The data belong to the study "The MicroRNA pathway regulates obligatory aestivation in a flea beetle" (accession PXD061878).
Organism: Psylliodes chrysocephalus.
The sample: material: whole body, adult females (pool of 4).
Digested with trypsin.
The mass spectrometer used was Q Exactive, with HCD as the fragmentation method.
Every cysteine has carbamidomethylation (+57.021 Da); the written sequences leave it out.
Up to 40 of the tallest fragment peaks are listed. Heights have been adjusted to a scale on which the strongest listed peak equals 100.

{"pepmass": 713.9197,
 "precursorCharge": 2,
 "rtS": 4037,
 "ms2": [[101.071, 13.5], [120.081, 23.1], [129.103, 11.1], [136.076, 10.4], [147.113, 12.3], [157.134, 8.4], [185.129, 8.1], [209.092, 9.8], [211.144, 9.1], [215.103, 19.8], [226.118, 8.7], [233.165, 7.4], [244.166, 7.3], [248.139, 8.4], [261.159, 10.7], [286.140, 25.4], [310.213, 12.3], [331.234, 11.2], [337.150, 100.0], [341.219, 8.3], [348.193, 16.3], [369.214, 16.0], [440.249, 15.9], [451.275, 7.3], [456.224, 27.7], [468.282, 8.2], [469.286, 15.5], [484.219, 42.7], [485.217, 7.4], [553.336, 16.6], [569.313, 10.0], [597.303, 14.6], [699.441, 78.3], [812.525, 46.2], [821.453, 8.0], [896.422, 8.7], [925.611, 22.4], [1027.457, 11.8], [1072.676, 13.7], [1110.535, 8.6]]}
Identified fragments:
| m/z | ion |
|---|---|
| 101.071 | imm(Q) |
| 120.081 | imm(F) |
| 129.103 | y1-H2O |
| 147.113 | y1 |
| 157.134 | int AI-CO |
| 185.129 | int AI |
| 209.092 | b2-H2O |
| 211.144 | int IP |
| 226.118 | int PQ |
| 233.165 | int FI-CO |
| 261.159 | int FI |
| 331.234 | y3 |
| 337.150 | b3-H2O |
| 341.219 | y7-H2O^2+ |
| 369.214 | int IPSA |
| 440.249 | int PSAIA |
| 484.219 | b4-H2O |
| 553.336 | int PSAIAI |
| 597.303 | b5-H2O |
| 699.441 | y7 |
| 812.525 | y8 |
| 925.611 | y9 |
| 1072.676 | y10 |
Shortlist:
1) EPQFIIPSAIAIK | 99%
Formula: C68H111N15O18; Precursor error: +1.2 ppm; Matched intensity: 70%; Cleavages seen: 6 of 12; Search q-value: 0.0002; Protein match: Actin-related protein 3 (PSYICH_LOCUS3350, A0A9P0CMN3); Location: 25-37; Stretches of unproven order: E1-Q3, P7-I10, A11-I12